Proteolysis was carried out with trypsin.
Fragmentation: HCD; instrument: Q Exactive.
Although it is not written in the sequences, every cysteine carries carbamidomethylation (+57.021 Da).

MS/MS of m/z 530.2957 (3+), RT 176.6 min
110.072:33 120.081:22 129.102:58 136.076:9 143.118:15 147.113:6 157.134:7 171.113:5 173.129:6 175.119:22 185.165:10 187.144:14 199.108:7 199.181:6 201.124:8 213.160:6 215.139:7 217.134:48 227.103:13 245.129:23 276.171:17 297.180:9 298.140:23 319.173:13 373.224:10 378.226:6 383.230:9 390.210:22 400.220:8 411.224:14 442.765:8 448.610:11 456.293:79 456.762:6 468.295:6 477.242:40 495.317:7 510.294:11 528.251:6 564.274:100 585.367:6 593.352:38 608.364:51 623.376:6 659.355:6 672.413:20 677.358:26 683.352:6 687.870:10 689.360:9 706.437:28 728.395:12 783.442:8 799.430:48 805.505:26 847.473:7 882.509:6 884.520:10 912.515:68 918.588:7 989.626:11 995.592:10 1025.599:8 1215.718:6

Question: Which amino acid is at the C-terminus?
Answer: R, arginine.

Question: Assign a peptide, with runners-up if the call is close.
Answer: TLDRIEALLSSASGR
Certainty: 0.99
Competing matches: none

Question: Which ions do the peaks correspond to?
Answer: 175.119 [y1], 187.144 [a2], 215.139 [b2], 319.173 [y3], 390.210 [y4], 400.220 [b7++], 456.762 [b8++], 477.242 [y5], 564.274 [y6], 677.358 [y7], 687.870 [y13++], 728.395 [b6], 799.430 [b7], 884.520 [a8], 912.515 [b8], 1025.599 [b9]

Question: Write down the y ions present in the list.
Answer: y1, y3, y4, y5, y6, y7 and y13.

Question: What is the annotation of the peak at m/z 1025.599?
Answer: You are looking at b9 at m/z 1025.599, which corresponds to the first 9 residues (TLDRIEALL), charge 1+.

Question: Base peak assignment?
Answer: That peak, m/z 564.274, is y6: the last 6 residues (SSASGR), charge 1+.

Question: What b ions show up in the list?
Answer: b2, b6, b7, b8 and b9.